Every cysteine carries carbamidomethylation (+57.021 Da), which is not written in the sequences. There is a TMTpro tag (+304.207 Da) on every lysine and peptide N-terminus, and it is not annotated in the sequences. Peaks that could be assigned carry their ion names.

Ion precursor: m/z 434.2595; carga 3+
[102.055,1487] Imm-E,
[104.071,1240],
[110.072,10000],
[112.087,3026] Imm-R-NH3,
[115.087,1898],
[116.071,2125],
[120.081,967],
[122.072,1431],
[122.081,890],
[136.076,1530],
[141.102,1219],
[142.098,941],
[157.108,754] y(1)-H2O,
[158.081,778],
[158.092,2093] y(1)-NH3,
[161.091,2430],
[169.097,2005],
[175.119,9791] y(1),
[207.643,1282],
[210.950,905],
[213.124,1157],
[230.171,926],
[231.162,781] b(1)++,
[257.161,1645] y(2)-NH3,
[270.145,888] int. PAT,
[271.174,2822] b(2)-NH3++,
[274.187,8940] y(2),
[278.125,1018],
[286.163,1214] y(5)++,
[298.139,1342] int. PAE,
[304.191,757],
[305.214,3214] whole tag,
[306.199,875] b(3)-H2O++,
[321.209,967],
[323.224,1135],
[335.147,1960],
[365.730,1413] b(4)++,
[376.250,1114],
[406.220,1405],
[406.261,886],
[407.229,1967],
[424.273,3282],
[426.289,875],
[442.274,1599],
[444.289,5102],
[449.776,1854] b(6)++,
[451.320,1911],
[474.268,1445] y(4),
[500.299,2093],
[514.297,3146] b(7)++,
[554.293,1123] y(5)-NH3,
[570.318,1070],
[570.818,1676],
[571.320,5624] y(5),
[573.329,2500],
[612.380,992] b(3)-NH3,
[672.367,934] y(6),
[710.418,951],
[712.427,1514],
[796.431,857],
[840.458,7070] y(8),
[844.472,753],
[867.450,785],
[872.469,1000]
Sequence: RPATPAEVR [99%]
Mods: only the fixed ones | Formula: C50[13C]7H98N16[15N]2O16 | Monoisotopic mass: 1299.7584 Da | Matched intensity: 48% | Backbone bonds with an ion: 7 of 8 | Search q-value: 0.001 | From protein: SH2 domain-containing adapter protein B (SHB, Q15464) | Order not shown by the fragments: P2-A3

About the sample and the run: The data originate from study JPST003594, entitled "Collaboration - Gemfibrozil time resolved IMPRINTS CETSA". Material from Homo sapiens was analysed. Experimental condition: strain: PC3; fraction: 5. Proteins were digested with trypsin. Recorded with HCD fragmentation (instrument: Q Exactive).